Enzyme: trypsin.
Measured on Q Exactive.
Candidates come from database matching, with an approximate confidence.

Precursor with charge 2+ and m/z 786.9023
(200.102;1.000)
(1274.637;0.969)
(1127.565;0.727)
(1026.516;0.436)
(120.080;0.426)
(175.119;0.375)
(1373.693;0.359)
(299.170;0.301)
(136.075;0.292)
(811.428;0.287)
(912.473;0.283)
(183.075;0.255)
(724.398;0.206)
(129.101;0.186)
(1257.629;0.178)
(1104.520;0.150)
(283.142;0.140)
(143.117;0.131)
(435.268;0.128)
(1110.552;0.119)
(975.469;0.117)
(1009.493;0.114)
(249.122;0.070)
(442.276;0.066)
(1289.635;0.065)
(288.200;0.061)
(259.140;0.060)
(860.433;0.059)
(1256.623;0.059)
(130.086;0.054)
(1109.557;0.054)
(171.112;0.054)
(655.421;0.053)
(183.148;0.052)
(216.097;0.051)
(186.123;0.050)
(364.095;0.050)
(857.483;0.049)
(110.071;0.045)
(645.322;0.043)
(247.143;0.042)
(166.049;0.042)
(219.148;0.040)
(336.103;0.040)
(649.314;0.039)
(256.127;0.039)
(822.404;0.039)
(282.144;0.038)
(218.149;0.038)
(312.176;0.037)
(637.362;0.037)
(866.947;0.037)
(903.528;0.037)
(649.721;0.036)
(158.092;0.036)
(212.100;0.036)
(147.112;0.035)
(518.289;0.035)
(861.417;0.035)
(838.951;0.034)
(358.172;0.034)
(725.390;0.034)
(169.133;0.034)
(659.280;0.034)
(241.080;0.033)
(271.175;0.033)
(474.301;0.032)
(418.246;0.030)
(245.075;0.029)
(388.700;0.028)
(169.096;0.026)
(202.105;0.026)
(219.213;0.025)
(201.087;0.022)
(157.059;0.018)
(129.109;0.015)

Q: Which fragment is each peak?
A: 175.119 [y1] | 288.200 [y2] | 474.301 [y4] | 637.362 [y5] | 724.398 [y6] | 811.428 [y7] | 912.473 [y8] | 1026.516 [y9] | 1127.565 [y10] | 1274.637 [y11] | 1373.693 [y12] | 200.102 [b2] | 299.170 [b3] | 158.092 [y1-NH3] | 1009.493 [y9-NH3] | 1109.557 [y10-H2O] | 1256.623 [y11-H2O] | 183.075 [b2-NH3] | 282.144 [b3-NH3] | 271.175 [a3] | 216.097 [int TN] | 219.148 [int VF-CO] | 247.143 [int VF] | 249.122 [int FT] | 120.080 [F immonium] | 136.075 [Y immonium]

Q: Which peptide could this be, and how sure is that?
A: {"AQVFTNTSSYSVLR": 0.99}

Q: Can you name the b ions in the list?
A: b2 and b3.

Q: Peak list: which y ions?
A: y1, y2, y4, y5, y6, y7, y8, y9, y10, y11 and y12.

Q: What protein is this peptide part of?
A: SLC25A26 (MEDL_30778, A0A8S3S5B6), residues 116 to 129.

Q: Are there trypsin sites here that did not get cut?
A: No.